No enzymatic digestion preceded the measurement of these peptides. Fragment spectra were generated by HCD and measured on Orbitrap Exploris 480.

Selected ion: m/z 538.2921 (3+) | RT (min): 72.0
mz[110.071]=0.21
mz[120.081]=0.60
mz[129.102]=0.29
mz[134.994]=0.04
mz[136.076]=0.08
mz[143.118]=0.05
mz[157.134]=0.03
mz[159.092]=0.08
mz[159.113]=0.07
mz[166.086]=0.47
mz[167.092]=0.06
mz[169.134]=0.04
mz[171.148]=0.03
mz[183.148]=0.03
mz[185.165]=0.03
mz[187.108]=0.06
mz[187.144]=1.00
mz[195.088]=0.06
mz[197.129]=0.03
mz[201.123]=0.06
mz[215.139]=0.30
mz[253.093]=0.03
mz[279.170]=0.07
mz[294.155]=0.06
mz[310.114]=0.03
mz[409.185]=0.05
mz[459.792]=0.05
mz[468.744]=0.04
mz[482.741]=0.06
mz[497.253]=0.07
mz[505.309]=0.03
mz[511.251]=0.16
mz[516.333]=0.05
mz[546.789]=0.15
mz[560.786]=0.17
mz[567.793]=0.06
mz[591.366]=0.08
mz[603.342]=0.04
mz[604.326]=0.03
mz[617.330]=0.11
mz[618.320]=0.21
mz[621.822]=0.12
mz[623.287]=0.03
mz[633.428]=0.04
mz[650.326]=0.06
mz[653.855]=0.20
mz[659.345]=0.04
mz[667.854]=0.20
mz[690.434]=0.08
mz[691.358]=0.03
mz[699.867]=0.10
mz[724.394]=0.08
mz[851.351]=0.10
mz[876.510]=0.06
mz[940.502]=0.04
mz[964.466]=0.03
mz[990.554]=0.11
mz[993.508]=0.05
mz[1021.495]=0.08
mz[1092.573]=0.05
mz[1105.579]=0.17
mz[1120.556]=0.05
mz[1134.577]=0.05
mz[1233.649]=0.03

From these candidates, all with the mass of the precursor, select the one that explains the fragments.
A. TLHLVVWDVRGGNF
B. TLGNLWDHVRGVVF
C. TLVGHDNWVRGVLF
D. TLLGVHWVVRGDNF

C

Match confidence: 99%
Peak annotations: 187.144 = a2, 120.081 = imm F, 166.086 = y1, 215.139 = b2, 618.320 = b11^2, 110.071 = imm H, 667.854 = b12^2, 1105.579 = y9, 621.822 = y10^2, 990.554 = y8, 699.867 = y12^2, 591.366 = y5, 690.434 = y6, 159.092 = imm W, 724.394 = b13^2, 279.170 = y2, 876.510 = y7, 167.092 = internal GH-28, 650.326 = y11^2, 195.088 = internal GH, 294.155 = internal VGH, 409.185 = internal VGHD, 659.345 = b12-17^2, 197.129 = b2-18, 253.093 = internal HD, 691.358 = y12-17^2, 310.114 = internal GHD